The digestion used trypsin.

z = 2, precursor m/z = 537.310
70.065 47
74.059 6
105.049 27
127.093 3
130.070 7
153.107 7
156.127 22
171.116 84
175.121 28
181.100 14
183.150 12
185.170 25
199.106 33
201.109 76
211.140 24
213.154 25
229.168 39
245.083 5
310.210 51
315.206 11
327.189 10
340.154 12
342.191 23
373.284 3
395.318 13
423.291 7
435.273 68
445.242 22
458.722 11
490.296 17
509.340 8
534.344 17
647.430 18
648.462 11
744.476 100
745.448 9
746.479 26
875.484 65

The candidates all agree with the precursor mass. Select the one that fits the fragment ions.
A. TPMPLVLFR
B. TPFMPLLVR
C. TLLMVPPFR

A. Count the b and y ions that match: 6 for A, 3 for B and 1 for C.

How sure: 99%
Ions assigned:
* 70.065 = P immonium
* 74.059 = a1
* 171.116 = a2
* 175.121 = y1
* 181.100 = b2-H2O
* 199.106 = b2
* 310.210 = int(PLV)
* 342.191 = int(MPL)
* 435.273 = y3
* 534.344 = y4
* 647.430 = y5
* 744.476 = y6